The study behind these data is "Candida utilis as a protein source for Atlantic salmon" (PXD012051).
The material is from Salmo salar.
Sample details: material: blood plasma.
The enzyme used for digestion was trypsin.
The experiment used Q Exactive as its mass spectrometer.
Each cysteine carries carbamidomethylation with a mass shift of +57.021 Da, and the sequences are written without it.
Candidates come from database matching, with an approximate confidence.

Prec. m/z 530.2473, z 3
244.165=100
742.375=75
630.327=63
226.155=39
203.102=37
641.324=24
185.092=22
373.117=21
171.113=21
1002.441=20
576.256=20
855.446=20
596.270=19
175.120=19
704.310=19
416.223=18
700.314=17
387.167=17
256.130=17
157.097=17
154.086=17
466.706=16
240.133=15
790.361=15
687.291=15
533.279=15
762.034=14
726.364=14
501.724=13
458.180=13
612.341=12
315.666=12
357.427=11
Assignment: VAKQCPDCPSAMPK - fairly confident
Modifications: only the fixed ones; Formula: C65H109N19O21S3; Theoretical neutral mass: 1587.7208 Da; Explained intensity: 45%; Cleavages seen: 6 of 13; Protein match: Fetuin B (fetub, A0A1S3KK24); Measured neutral mass: 1587.720 Da; Residues whose order the peaks leave open: V1-A2, K3-C5, P6-D7, S10-M12, P13-K14
Peak labels: [(171.113, "b_2"), (226.155, "y_2-H2O"), (244.165, "y_2"), (256.130, "internal PSA"), (315.666, "y_6++"), (373.117, "internal CPD"), (387.167, "y_7-NH3++"), (501.724, "y_9++"), (533.279, "y_5"), (630.327, "y_6"), (790.361, "y_7"), (1002.441, "y_9")]